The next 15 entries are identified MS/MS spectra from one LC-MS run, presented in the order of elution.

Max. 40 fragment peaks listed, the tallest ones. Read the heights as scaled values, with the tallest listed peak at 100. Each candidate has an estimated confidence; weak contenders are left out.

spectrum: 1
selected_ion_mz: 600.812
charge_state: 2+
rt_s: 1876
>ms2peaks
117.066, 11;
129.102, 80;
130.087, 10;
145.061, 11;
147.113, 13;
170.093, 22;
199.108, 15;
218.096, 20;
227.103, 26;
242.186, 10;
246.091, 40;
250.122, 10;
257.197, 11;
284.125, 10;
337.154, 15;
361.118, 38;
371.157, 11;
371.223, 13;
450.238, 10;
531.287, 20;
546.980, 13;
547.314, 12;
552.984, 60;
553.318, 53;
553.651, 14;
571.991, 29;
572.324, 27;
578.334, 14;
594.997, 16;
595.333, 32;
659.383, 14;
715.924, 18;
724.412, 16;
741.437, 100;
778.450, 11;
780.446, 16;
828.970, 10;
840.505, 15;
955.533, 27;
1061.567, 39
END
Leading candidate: NMDVPNIKRN
Assignment confidence: 0.90
Other candidates: none close
Modified residues: none | Monoisotopic mass: 1199.6081 Da | Stretches of unproven order: N1-M2, P5-N10
Peak identities: 741.437 is y(6), 371.223 is y(6)^2+, 840.505 is y(7), 955.533 is y(8), 246.091 is b(2), 361.118 is b(3), 724.412 is y(6)-17, 218.096 is a(2)

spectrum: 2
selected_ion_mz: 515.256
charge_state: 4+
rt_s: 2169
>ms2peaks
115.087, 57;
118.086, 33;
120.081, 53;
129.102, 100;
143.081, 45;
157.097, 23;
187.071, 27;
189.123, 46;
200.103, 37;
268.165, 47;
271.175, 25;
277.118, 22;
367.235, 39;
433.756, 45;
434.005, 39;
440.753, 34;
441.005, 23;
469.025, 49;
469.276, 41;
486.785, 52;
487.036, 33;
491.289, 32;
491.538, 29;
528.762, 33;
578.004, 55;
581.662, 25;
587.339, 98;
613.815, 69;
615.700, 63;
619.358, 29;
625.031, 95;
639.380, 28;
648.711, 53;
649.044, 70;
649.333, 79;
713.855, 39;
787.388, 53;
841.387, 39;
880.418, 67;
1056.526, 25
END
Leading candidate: AAGVGEFEAGISKNGQTREH
Assignment confidence: 0.90
Other candidates: none close
Modified residues: none | Monoisotopic mass: 2056.9926 Da | Stretches of unproven order: G5-E6, G10-I11, S12-K13, N14-H20
Peak identities: 841.387 is y(7), 1056.526 is y(9), 528.762 is y(9)^2+, 613.815 is y(11)^2+, 649.333 is y(12)^2+, 713.855 is y(13)^2+, 787.388 is y(14)^2+, 880.418 is y(16)^2+, 143.081 is b(2), 200.103 is b(3), 115.087 is a(2), 120.081 is imm(F)

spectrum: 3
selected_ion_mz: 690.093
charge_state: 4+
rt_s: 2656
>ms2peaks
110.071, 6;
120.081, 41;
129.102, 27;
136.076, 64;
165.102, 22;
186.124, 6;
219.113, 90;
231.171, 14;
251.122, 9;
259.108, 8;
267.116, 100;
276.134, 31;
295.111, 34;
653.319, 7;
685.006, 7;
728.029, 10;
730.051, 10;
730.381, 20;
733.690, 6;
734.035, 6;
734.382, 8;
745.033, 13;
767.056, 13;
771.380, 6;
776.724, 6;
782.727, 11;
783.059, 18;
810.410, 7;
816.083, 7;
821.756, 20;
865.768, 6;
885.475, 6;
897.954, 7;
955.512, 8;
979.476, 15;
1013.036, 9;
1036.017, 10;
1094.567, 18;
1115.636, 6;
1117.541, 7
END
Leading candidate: YMFQYDSTHGKFHGTVKAENGKLV
Assignment confidence: 0.90
Other candidates: none close
Modified residues: none | Monoisotopic mass: 2756.3381 Da | Stretches of unproven order: Y1-M2, F3-Q4, S7-H13, G14-K22, L23-V24
Peak identities: 231.171 is y(2), 1115.636 is y(11), 955.512 is y(18)^2+, 1013.036 is y(19)^2+, 1094.567 is y(20)^2+, 730.051 is y(20)^3+, 821.756 is y(22)^3+, 295.111 is b(2), 267.116 is a(2), 186.124 is internal-GK, 276.134 is internal-FQ, 110.071 is imm(H), 120.081 is imm(F), 136.076 is imm(Y), 730.381 is y(20)^3+ iso1

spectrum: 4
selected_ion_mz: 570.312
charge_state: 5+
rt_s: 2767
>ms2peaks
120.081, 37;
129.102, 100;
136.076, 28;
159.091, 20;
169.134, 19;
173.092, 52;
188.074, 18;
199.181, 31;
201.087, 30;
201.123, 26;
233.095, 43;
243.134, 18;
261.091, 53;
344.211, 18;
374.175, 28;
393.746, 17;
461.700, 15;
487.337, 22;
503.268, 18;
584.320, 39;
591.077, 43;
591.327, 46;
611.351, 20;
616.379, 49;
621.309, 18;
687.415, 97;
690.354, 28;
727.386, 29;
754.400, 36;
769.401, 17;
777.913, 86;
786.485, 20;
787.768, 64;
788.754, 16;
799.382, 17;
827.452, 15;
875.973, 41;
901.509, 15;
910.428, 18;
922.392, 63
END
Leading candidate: MELIPKEKQPVTGTEGAFYRRRQL
Assignment confidence: 0.90
Other candidates: none close
Modified residues: none | Monoisotopic mass: 2846.5225 Da | Stretches of unproven order: M1-E2, K6-Q9, G13-L24
Peak identities: 727.386 is y(12)^2+, 777.913 is y(13)^2+, 827.452 is y(14)^2+, 875.973 is y(15)^2+, 787.768 is y(20)^3+, 261.091 is b(2), 374.175 is b(3), 584.320 is b(5), 243.134 is y(2)-17, 769.401 is y(13)-17^2+, 233.095 is a(2), 611.351 is internal-PKEKQ, 120.081 is imm(F), 136.076 is imm(Y)
Likely also present: AEKYEWDVAEARKI (3+), giving 201.087 is b(2), 487.337 is y(4), 616.379 is y(5), 687.415 is y(6), 786.485 is y(7), 901.509 is y(8), 922.392 is b(7)

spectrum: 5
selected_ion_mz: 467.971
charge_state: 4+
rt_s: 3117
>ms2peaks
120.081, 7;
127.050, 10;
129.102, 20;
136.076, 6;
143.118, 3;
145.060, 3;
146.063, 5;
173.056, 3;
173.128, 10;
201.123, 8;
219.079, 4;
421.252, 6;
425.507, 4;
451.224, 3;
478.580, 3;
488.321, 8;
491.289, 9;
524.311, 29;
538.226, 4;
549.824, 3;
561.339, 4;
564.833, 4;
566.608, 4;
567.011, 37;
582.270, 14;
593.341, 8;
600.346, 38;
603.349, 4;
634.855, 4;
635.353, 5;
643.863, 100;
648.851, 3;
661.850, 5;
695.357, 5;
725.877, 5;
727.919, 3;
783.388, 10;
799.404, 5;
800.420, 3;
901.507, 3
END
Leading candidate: GDMDQKERDVIMREF
Assignment confidence: 0.90
Other candidates: none close
Modified residues: none | Monoisotopic mass: 1867.8557 Da | Stretches of unproven order: G1-D2, K6-D9, R13-F15
Peak identities: 451.224 is y(3), 582.270 is y(4), 695.357 is y(5), 661.850 is y(10)^2+, 725.877 is y(11)^2+, 783.388 is y(12)^2+, 173.056 is b(2), 538.226 is b(9)^2+, 145.060 is a(2), 120.081 is imm(F)

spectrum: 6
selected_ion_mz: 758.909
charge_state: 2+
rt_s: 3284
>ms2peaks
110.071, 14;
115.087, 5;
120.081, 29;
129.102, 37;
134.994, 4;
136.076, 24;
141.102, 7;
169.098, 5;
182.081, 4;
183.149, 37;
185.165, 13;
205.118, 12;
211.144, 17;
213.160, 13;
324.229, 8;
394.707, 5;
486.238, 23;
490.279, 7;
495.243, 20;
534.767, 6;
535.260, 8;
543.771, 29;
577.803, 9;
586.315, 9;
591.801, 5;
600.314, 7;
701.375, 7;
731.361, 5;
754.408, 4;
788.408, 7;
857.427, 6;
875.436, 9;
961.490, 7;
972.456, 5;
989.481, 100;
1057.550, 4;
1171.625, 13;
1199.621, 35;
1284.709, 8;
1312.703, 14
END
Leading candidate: VRFSPNSSNPIIVS
Assignment confidence: 0.99
Other candidates: none close
Modified residues: none | Monoisotopic mass: 1515.8045 Da | Stretches of unproven order: V1-S4, P5-N6, V13-S14
Peak identities: 205.118 is y(2), 490.279 is b(4), 701.375 is b(6), 788.408 is b(7), 394.707 is b(7)^2+, 875.436 is b(8), 989.481 is b(9), 495.243 is b(9)^2+, 543.771 is b(10)^2+, 1199.621 is b(11), 600.314 is b(11)^2+, 1312.703 is b(12), 857.427 is b(8)-18, 972.456 is b(9)-17, 486.238 is b(9)-18^2+, 534.767 is b(10)-18^2+, 535.260 is b(10)-17^2+, 591.801 is b(11)-17^2+, 961.490 is a(9), 1171.625 is a(11), 1284.709 is a(12), 183.149 is internal-PI-28, 185.165 is internal-IV-28, 211.144 is internal-PI, 213.160 is internal-IV, 324.229 is internal-PII, 120.081 is imm(F)

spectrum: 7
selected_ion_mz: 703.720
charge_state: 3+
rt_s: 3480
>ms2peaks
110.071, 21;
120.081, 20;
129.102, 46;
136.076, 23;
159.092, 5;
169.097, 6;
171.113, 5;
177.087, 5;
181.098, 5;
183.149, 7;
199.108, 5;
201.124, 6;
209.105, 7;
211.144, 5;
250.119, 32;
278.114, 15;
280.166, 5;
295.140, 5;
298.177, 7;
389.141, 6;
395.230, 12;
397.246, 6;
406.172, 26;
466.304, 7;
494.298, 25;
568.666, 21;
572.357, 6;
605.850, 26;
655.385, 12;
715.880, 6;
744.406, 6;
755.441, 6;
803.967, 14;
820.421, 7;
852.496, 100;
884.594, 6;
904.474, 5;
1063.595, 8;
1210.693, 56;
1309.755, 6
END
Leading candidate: NYQPPTVVPGGDLAKVQRAV
Assignment confidence: 0.90
Other candidates: none close
Modified residues: none | Monoisotopic mass: 2108.1378 Da | Stretches of unproven order: N1-Y2, T6-V7, P9-K15, V16-V20
Peak identities: 572.357 is y(5), 1210.693 is y(12), 605.850 is y(12)^2+, 1309.755 is y(13), 655.385 is y(13)^2+, 755.441 is y(15)^2+, 803.967 is y(16)^2+, 852.496 is y(17)^2+, 568.666 is y(17)^3+, 278.114 is b(2), 406.172 is b(3), 171.113 is y(2)-18, 250.119 is a(2), 181.098 is internal-PT-18, 199.108 is internal-PT, 201.124 is internal-TV, 280.166 is internal-PTV-18, 298.177 is internal-PTV, 395.230 is internal-PPTV, 397.246 is internal-PTVV, 494.298 is internal-PPTVV, 136.076 is imm(Y)

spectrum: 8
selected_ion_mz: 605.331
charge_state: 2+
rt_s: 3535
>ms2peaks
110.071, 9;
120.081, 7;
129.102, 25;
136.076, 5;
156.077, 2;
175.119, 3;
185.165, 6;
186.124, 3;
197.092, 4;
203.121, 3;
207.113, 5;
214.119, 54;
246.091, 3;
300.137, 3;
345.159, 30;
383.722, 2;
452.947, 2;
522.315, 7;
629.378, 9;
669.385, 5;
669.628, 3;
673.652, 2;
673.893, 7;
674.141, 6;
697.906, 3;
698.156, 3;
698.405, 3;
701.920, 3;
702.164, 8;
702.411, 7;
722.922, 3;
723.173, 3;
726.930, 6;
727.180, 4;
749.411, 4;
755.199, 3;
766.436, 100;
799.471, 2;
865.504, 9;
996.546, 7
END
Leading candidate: VNMVPFPRLH
Assignment confidence: 0.99
Other candidates: none close
Modified residues: none | Monoisotopic mass: 1208.6488 Da | Stretches of unproven order: V1-N2, P7-L9
Peak identities: 156.077 is y(1), 522.315 is y(4), 669.385 is y(5), 766.436 is y(6), 383.722 is y(6)^2+, 865.504 is y(7), 996.546 is y(8), 214.119 is b(2), 345.159 is b(3), 749.411 is y(6)-17, 197.092 is b(2)-17, 186.124 is a(2), 246.091 is internal-NM, 110.071 is imm(H), 120.081 is imm(F)

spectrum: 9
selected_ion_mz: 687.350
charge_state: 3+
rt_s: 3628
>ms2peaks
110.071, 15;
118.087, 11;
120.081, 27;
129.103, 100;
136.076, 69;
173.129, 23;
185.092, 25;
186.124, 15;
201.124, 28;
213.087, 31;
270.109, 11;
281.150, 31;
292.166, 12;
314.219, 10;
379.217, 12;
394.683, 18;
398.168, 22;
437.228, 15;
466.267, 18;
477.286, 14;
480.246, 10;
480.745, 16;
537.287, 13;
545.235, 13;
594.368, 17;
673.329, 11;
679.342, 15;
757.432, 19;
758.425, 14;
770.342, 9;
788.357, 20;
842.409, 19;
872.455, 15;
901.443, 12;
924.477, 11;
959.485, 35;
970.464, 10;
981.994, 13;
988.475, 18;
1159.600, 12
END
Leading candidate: PDGQFKDISLSDYKGKYV
Assignment confidence: 0.99
Other candidates: none close
Modified residues: none | Monoisotopic mass: 2059.0262 Da | Stretches of unproven order: G15-K16
Peak identities: 118.087 is y(1), 281.150 is y(2), 466.267 is y(4), 594.368 is y(5), 757.432 is y(6), 379.217 is y(6)^2+, 872.455 is y(7), 959.485 is y(8), 480.246 is y(8)^2+, 1159.600 is y(10), 924.477 is y(16)^2+, 981.994 is y(17)^2+, 213.087 is b(2), 270.109 is b(3), 398.168 is b(4), 545.235 is b(5), 673.329 is b(6), 788.357 is b(7), 394.683 is b(7)^2+, 901.443 is b(8), 988.475 is b(9), 770.342 is b(7)-18, 970.464 is b(9)-18, 185.092 is a(2), 173.129 is internal-IS-28, 186.124 is internal-KG, 201.124 is internal-IS, 292.166 is internal-YK, 314.219 is internal-KGK, 477.286 is internal-YKGK, 120.081 is imm(F), 136.076 is imm(Y)

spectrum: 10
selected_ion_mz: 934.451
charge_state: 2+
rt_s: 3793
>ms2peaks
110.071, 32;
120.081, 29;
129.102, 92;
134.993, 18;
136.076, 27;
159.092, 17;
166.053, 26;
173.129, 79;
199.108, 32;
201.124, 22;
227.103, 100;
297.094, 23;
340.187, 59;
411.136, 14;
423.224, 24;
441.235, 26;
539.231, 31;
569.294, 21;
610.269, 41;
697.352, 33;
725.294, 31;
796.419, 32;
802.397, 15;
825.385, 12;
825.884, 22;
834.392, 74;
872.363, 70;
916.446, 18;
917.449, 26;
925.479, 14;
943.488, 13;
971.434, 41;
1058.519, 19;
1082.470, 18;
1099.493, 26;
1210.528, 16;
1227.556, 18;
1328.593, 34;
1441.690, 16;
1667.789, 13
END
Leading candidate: TVPELTQQVFDAKNMM[Oxidation]
Assignment confidence: 0.95
Other candidates: none close
Modified residues: oxidation on M16 | Monoisotopic mass: 1866.8856 Da | Stretches of unproven order: T1-V2, P3-E4
Peak identities: 166.053 is y(1), 297.094 is y(2), 411.136 is y(3), 539.231 is y(4), 610.269 is y(5), 725.294 is y(6), 872.363 is y(7), 971.434 is y(8), 1099.493 is y(9), 1227.556 is y(10), 1328.593 is y(11), 1441.690 is y(12), 1667.789 is y(14), 834.392 is y(14)^2+, 201.124 is b(2), 1082.470 is y(9)-17, 1210.528 is y(10)-17, 802.397 is y(14)-64^2+, 825.385 is y(14)-18^2+, 825.884 is y(14)-17^2+, 173.129 is a(2), 199.108 is internal-PE-28, 227.103 is internal-PE, 340.187 is internal-PEL, 441.235 is internal-PELT, 569.294 is internal-PELTQ, 697.352 is internal-PELTQQ, 120.081 is imm(F)

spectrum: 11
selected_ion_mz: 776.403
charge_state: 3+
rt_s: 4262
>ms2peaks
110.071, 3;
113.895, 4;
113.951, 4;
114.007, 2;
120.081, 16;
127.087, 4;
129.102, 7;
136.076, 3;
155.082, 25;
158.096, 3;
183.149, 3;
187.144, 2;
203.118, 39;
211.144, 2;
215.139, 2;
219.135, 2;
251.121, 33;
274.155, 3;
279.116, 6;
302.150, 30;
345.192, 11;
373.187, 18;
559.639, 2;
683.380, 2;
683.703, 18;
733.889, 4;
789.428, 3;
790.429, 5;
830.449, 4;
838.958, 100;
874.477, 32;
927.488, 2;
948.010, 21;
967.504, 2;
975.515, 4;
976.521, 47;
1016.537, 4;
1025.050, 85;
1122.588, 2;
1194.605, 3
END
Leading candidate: FMPGFAPLTSRGSQQYRALTV
Assignment confidence: 0.90
Other candidates: none close
Modified residues: none | Monoisotopic mass: 2326.1892 Da | Stretches of unproven order: F1-M2, T9-R11, G12-L19, T20-V21
Peak identities: 219.135 is y(2), 1122.588 is y(10), 733.889 is y(13)^2+, 790.429 is y(14)^2+, 838.958 is y(15)^2+, 874.477 is y(16)^2+, 948.010 is y(17)^2+, 976.521 is y(18)^2+, 1025.050 is y(19)^2+, 683.703 is y(19)^3+, 279.116 is b(2), 830.449 is y(15)-17^2+, 1016.537 is y(19)-17^2+, 251.121 is a(2), 127.087 is internal-PG-28, 155.082 is internal-PG, 183.149 is internal-PL-28, 187.144 is internal-LT-28, 211.144 is internal-PL, 215.139 is internal-LT, 302.150 is internal-PGF, 373.187 is internal-PGFA, 120.081 is imm(F), 136.076 is imm(Y)

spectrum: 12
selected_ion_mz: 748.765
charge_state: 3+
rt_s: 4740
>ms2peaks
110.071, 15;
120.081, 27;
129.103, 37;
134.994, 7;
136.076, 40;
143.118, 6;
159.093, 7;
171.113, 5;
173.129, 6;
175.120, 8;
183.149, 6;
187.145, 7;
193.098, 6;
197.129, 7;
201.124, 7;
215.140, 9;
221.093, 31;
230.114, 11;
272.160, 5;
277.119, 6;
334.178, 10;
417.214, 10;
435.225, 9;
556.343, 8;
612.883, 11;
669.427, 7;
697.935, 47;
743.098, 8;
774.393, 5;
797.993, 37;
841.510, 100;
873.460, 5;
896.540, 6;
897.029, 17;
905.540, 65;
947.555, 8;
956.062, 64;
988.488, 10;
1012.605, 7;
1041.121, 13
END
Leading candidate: YGLTQSTVGIIGLGRIGQAIAR
Assignment confidence: 0.99
Other candidates: none close
Modified residues: none | Monoisotopic mass: 2243.2750 Da | Stretches of unproven order: T7-V8, G12-A21
Peak identities: 175.120 is y(1), 556.343 is y(11)^2+, 612.883 is y(12)^2+, 669.427 is y(13)^2+, 697.935 is y(14)^2+, 797.993 is y(16)^2+, 841.510 is y(17)^2+, 905.540 is y(18)^2+, 956.062 is y(19)^2+, 1012.605 is y(20)^2+, 1041.121 is y(21)^2+, 221.093 is b(2), 334.178 is b(3), 435.225 is b(4), 896.540 is y(18)-18^2+, 897.029 is y(18)-17^2+, 947.555 is y(19)-17^2+, 417.214 is b(4)-18, 193.098 is a(2), 743.098 is precursor-17^3+, 143.118 is internal-GL-28, 171.113 is internal-GL, 173.129 is internal-TV-28, 187.145 is internal-LT-28, 197.129 is internal-LT-18, 201.124 is internal-TV, 215.140 is internal-LT, 230.114 is internal-TQ, 272.160 is internal-GLT, 136.076 is imm(Y)

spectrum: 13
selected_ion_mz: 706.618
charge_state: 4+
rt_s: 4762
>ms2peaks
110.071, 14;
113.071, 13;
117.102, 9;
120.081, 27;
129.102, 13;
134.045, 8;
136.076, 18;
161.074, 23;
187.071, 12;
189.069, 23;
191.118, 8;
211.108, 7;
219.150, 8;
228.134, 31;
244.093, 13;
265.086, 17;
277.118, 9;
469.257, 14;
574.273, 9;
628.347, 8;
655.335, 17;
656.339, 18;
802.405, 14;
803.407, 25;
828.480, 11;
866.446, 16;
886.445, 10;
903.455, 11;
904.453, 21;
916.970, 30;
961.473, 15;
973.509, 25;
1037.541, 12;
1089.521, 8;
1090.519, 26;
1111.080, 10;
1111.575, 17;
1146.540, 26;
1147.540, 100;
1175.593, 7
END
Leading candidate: VQVFEFQLTSEEMKAIDGLNRNVR
Assignment confidence: 0.90
Other candidates: none close
Modified residues: none | Monoisotopic mass: 2822.4385 Da | Stretches of unproven order: V1-Q2, V3-F4, S10-D17, G18-R24
Peak identities: 828.480 is y(7), 866.446 is y(15)^2+, 916.970 is y(16)^2+, 973.509 is y(17)^2+, 1037.541 is y(18)^2+, 1111.080 is y(19)^2+, 1175.593 is y(20)^2+, 228.134 is b(2), 211.108 is b(2)-17, 120.081 is imm(F), 1111.575 is y(19)^2+ iso1

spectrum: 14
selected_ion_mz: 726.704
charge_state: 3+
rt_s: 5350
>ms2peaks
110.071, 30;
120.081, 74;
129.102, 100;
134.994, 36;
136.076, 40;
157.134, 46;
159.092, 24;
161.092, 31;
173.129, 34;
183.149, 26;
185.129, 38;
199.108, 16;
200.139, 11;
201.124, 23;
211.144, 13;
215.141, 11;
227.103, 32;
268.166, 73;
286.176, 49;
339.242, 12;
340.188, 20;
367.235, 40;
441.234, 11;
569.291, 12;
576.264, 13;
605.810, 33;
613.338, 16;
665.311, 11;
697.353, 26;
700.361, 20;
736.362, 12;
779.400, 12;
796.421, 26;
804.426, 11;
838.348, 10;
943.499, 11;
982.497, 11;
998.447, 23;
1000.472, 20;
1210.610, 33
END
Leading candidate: ALTVPELTQQVFDAKNMMAA
Assignment confidence: 0.90
Other candidates: none close
Modified residues: none | Monoisotopic mass: 2177.0861 Da | Stretches of unproven order: A1-L2, V4-V11, F12-A14, K15-M18
Peak identities: 161.092 is y(2), 665.311 is y(6), 998.447 is y(9), 185.129 is b(2), 286.176 is b(3), 268.166 is b(3)-18, 367.235 is b(4)-18, 157.134 is a(2), 340.188 is internal-PEL, 441.234 is internal-PELT, 569.291 is internal-PELTQ, 697.353 is internal-PELTQQ, 120.081 is imm(F)

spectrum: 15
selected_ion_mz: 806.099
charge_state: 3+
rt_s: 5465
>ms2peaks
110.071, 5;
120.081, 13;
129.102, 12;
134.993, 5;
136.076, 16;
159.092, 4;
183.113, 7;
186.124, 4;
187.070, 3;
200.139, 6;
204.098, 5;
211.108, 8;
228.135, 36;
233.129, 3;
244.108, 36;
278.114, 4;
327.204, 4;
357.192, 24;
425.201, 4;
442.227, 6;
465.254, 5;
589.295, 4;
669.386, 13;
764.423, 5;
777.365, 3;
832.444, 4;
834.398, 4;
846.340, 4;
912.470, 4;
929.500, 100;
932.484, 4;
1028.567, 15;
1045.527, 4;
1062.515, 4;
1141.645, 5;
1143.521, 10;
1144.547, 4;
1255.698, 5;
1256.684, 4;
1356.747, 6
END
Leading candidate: LNVDLTEFQTNLVPYPRIHF
Assignment confidence: 0.90
Other candidates: none close
Modified residues: none | Monoisotopic mass: 2415.2587 Da | Stretches of unproven order: L1-N2, L5-F8, P16-F20
Peak identities: 669.386 is y(5), 832.444 is y(6), 929.500 is y(7), 465.254 is y(7)^2+, 1028.567 is y(8), 1141.645 is y(9), 1255.698 is y(10), 1356.747 is y(11), 1045.527 is y(17)^2+, 228.135 is b(2), 327.204 is b(3), 442.227 is b(4), 932.484 is b(8), 912.470 is y(7)-17, 211.108 is b(2)-17, 425.201 is b(4)-17, 1144.547 is b(10)-17, 200.139 is a(2), 764.423 is internal-PYPRIH, 110.071 is imm(H), 120.081 is imm(F), 136.076 is imm(Y)

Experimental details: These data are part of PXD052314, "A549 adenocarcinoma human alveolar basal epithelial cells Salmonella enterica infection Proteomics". Species listed for the study: Escherichia coli and Homo sapiens. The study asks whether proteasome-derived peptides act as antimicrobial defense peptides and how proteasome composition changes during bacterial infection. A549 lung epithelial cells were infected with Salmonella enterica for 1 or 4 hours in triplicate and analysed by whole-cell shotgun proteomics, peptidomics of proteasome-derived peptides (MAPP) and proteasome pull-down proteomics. Sample conditions: strain: A549; material: cells. No protease step here; the peptides were measured undigested. Acquisition details: instrument Orbitrap Exploris 480, fragmentation HCD.